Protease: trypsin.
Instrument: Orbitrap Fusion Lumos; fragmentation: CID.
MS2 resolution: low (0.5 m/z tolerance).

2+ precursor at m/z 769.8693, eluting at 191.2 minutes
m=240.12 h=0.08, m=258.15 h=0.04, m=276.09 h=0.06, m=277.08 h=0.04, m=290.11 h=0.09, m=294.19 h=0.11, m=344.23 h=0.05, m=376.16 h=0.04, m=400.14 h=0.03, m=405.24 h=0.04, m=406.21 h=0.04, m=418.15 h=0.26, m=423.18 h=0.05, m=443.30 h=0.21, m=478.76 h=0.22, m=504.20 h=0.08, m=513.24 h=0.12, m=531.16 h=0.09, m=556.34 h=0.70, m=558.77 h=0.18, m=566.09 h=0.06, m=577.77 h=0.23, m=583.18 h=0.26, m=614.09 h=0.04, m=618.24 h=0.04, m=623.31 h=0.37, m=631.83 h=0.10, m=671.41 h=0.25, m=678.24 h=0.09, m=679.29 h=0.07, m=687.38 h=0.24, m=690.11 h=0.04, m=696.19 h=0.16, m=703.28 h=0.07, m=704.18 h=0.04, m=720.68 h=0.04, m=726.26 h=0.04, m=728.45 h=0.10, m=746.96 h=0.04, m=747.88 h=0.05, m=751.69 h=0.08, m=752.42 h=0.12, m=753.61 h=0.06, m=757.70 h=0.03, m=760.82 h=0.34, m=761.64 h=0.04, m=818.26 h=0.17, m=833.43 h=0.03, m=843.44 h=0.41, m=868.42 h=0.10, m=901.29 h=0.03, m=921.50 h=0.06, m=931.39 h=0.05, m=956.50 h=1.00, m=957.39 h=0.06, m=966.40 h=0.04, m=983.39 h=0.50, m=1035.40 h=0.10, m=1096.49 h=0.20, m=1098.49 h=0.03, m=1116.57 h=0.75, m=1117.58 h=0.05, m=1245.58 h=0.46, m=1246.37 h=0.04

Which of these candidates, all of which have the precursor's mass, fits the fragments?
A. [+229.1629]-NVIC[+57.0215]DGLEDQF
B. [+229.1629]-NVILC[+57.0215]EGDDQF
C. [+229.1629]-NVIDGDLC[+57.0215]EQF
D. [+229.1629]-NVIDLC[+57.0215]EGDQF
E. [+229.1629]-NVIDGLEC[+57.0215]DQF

Best fit: C
b and y ions matched in the spectrum: 7 for A, 7 for B, 16 for C, 9 for D and 10 for E.

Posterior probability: 0.99
Fragment assignments: 294.19 -> y2 | 423.18 -> y3 | 583.18 -> y4 | 696.19 -> y5 | 868.42 -> y7 | 983.39 -> y8 | 1096.49 -> y9 | 344.23 -> b1 | 443.30 -> b2 | 556.34 -> b3 | 671.41 -> b4 | 728.45 -> b5 | 843.44 -> b6 | 956.50 -> b7 | 1116.57 -> b8 | 1245.58 -> b9 | 276.09 -> y2-H2O | 405.24 -> y3-H2O | 678.24 -> y5-H2O | 966.40 -> y8-NH3 | 1098.49 -> b8-H2O | 760.82 -> precursor-H2O++ | 957.39 -> b7 13C | 1117.58 -> b8 13C